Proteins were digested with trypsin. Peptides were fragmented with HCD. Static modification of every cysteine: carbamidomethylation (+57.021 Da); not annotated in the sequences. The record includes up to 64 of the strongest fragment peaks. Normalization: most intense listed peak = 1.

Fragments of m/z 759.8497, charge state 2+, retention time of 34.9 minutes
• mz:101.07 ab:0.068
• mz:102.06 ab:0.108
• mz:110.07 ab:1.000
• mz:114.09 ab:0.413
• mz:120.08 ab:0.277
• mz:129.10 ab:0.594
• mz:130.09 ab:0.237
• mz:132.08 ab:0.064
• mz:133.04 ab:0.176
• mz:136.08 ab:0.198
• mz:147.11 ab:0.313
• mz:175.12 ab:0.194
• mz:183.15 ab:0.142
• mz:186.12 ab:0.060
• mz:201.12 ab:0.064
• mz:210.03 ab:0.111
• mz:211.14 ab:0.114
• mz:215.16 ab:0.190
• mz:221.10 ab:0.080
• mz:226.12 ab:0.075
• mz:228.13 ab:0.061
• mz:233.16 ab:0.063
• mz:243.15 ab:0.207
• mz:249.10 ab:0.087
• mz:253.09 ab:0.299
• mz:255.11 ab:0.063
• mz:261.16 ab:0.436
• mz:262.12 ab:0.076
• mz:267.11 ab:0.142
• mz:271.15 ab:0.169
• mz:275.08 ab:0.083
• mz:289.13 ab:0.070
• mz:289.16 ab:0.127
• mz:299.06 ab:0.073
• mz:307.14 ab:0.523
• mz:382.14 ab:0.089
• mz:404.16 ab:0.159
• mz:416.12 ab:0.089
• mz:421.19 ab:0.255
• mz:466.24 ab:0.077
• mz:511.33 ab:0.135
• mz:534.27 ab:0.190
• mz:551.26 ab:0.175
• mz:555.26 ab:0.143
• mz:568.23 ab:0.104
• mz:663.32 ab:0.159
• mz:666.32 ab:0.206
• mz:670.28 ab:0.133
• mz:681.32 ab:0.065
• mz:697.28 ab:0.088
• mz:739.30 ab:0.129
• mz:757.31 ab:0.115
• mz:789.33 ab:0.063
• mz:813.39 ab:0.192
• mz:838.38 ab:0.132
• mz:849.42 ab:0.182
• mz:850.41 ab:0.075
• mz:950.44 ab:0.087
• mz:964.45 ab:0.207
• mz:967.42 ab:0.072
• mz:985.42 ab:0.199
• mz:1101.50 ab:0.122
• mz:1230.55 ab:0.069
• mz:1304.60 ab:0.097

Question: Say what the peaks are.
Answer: 102.06 is immonium E, 110.07 is immonium H, 114.09 is a1, 120.08 is immonium F, 129.10 is y1-H2O, 130.09 is y1-NH3, 133.04 is immonium C(cam), 147.11 is y1, 228.13 is int LN, 249.10 is int EH-H2O, 253.09 is int HD, 261.16 is a2, 267.11 is int EH, 271.15 is b2-H2O, 275.08 is int NC, 289.13 is y2-H2O, 289.16 is b2, 307.14 is y2, 382.14 is int EHD, 404.16 is y3-NH3, 421.19 is y3, 534.27 is y4, 551.26 is y9^2, 555.26 is b4, 663.32 is y5, 670.28 is b5, 739.30 is b6-H2O, 757.31 is b6, 838.38 is b7-H2O, 849.42 is y7, 964.45 is y8, 967.42 is b8-H2O, 985.42 is b8, 1101.50 is y9, 1230.55 is y10

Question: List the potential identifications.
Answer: [+42.0106]-VFEHDSVELNCK
Conf.: confident